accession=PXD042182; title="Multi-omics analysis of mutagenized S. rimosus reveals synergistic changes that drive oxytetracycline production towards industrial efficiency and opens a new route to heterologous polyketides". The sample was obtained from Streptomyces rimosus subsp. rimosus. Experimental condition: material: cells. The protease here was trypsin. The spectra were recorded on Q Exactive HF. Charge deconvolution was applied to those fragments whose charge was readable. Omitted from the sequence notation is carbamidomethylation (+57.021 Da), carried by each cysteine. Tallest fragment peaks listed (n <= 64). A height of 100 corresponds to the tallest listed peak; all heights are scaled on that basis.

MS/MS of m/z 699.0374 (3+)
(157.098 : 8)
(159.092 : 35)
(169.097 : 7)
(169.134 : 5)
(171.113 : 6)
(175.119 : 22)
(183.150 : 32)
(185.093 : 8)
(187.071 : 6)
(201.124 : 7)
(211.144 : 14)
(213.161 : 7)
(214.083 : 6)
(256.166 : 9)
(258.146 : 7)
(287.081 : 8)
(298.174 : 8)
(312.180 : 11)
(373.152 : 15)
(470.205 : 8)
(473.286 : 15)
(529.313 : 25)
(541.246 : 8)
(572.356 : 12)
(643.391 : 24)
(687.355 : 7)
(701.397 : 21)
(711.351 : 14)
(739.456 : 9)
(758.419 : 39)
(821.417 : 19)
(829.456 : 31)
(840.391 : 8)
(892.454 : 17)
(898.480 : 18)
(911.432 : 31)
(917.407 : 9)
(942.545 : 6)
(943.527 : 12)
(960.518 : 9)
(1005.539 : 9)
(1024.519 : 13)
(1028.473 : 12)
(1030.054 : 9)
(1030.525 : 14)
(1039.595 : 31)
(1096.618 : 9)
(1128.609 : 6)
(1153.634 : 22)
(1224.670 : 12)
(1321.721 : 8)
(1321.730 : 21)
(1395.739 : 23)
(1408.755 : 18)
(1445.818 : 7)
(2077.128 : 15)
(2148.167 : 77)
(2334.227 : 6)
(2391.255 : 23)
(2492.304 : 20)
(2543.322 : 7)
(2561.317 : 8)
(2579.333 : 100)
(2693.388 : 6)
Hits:
1) GCSIVAVSPAGGPLADAVVQAR	firm, 99%
PTMs: only the fixed ones | Chemical formula: C89H151N27O29S | Theoretical neutral mass: 2094.0892 Da | Mass error: +0.6 ppm | Intensity explained: 26% | Cleavages seen: 13 of 21 | Protein match: Bifunctional phosphoglucose/phosphomannose isomerase (SRIMR7_25100, A0ABY3ZAF5) | Protein's organism: Streptomyces rimosus | Observed mass: 2094.090 Da | Residues the ladder does not order: G1-V7, V19-A21
Interpreted peaks:
175.12,y1
258.15,AVS internal
287.08,b3-H2O
473.29,y4
572.36,y5
643.39,y6
687.36,b7
758.42,y7
829.46,y8
942.55,y9
1039.60,y10
1096.62,y11
1153.63,y12
1224.67,y13
1321.72,y14
1408.76,y15